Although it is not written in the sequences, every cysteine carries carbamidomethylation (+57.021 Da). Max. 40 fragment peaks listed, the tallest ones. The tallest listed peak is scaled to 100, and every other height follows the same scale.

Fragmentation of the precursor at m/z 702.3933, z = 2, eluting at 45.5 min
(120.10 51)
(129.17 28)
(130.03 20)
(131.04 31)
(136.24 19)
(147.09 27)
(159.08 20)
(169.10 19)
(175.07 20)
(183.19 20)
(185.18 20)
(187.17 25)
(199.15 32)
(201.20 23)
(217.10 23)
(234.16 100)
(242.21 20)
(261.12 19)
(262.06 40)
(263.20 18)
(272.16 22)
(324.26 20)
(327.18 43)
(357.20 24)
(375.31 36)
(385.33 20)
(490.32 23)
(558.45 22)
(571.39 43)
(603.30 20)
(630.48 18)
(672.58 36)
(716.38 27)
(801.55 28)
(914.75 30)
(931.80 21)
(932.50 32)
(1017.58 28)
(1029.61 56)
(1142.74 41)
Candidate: NFLDIETPILTK (99%)
Elemental formula: C65H106N14O20
Bond coverage: 7 of 11
From protein: Aspartate--tRNA ligase (aspS, P57401)
Location: 156-167
Observed mass: 1402.772 Da
Residues whose order the peaks leave open: N1-F2, P8-T11
Matched peaks: 120.10 [F immonium], 129.17 [y1-H2O], 147.09 [y1], 234.16 [a2], 262.06 [b2], 357.20 [b3-H2O], 375.31 [b3], 490.32 [b4], 571.39 [y5], 603.30 [b5], 672.58 [y6], 801.55 [y7], 914.75 [y8], 1029.61 [y9], 1142.74 [y10]

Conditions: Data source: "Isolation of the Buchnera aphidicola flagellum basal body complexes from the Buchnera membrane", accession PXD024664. Taxon: Buchnera aphidicola str. APS (Acyrthosiphon pisum). Buchnera cells isolated from pea aphids, lysed (lysozyme, EDTA, Triton, DNase), pH 10, 5000g spins, 30,000g pellet in TET buffer; SDS-PAGE bands excised; C18 nanoLC-MS/MS on Orbitrap Fusion, HCD; SEQUEST/Proteome Discoverer. The sample: strain: APS (symbiont of Acyrthosiphon pisum); material: Buchnera cells isolated from pea aphids; host: Acyrthosiphon pisum line LSR1, 4th instar. Enzyme used for proteolysis: trypsin. MS used: Orbitrap Fusion. Fragments were measured at unit resolution, so match them within 0.5 m/z.